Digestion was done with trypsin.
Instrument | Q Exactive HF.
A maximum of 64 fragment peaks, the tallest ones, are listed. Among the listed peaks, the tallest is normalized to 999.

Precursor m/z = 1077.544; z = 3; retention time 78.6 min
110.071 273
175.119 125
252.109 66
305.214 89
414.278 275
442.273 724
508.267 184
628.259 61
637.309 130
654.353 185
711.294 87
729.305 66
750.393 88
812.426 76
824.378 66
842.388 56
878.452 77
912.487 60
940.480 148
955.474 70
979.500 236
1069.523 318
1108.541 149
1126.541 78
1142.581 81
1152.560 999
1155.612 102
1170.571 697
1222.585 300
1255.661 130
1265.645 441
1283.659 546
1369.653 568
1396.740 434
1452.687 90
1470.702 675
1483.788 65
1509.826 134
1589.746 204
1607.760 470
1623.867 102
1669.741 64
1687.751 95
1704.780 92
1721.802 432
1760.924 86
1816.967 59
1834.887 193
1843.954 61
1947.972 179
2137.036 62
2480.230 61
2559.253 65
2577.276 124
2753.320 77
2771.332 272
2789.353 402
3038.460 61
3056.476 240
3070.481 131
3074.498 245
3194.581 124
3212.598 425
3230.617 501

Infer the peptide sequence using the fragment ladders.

The neutral mass of the precursor (m/z 1077.544, 3+) is 3229.610 Da.

y ladder from the C-terminus, baseline water + proton = 19.018:
y1 175.119: +156.101 = R
y3 508.267: +333.148 = a gap consistent with F + W
y4 637.309: +129.042 = E
y5 750.393: +113.084 = L/I
y6 878.452: +128.059 = Q
y7 979.500: +101.048 = T
y8 1108.541: +129.041 = E
y9 1222.585: +114.044 = N
y10 1369.653: +147.068 = F
y11 1470.702: +101.049 = T
y12 1607.760: +137.058 = H
y13 1721.802: +114.042 = N
y14 1834.887: +113.085 = L/I
y15 1947.972: +113.085 = L/I
y ion 2577.276: +629.304 = a gap of unknown composition
y ion 2789.353: +212.077 = a gap consistent with D + P
From the end of the y ladder to the whole peptide (MH+): 441.26 = H with the terminal +304.21

Start at 1.007 (a proton) and follow the b series from the N-terminus:
b1 442.273: +441.266 = H with the terminal +304.21
b3 654.353: +212.080 = a gap consistent with D + P
b5 812.426: +158.073 = a gap consistent with A + S, or G + T
b6 940.480: +128.054 = Q
b7 1069.523: +129.043 = E
b8 1170.571: +101.048 = T
b9 1283.659: +113.088 = L/I
b10 1396.740: +113.081 = L/I
b11 1509.826: +113.086 = L/I
b12 1623.867: +114.041 = N
b13 1760.924: +137.057 = H

What the steps support is [TMTpro]-H{212.080}{158.073}QETLLLNHTFNETQLE{333.148}R; they leave the rest open. Each L may be isoleucine.

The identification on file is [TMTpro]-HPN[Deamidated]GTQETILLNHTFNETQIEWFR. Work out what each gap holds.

PN[Deamidated] accounts for the 212.080 gap (calc. 212.080).
GT accounts for the 158.073 gap (calc. 158.069).
WF accounts for the 333.148 gap (calc. 333.148).
Its calculated mass is 3229.612 Da, and the precursor gives 3229.610.

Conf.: confident, 98%
Matched peaks:
110.07  H immonium
175.12  y1+
252.11  int(NH)
305.21  whole tag
414.28  a1+
442.27  b1+
508.27  y3+
628.26  int(PN[Deamidated]GTQE)
637.31  y4+
654.35  b3+
750.39  y5+
812.43  b5+
878.45  y6+
912.49  a6+
940.48  b6+
979.50  y7+
1069.52  b7+
1108.54  y8+
1142.58  a8+
1152.56  b8-H2O+
1170.57  b8+
1222.59  y9+
1255.66  a9+
1265.65  b9-H2O+
1283.66  b9+
1369.65  y10+
1396.74  b10+
1452.69  y11-H2O+
1470.70  y11+
1509.83  b11+
1589.75  y12-H2O+
1607.76  y12+
1623.87  b12+
1704.78  y13-NH3+
1721.80  y13+
1760.92  b13+
1834.89  y14+
1843.95  b14-H2O+
1947.97  y15+
2559.25  y21-H2O+
2577.28  y21+
2771.33  y23-H2O+
2789.35  y23+
3230.62  prec+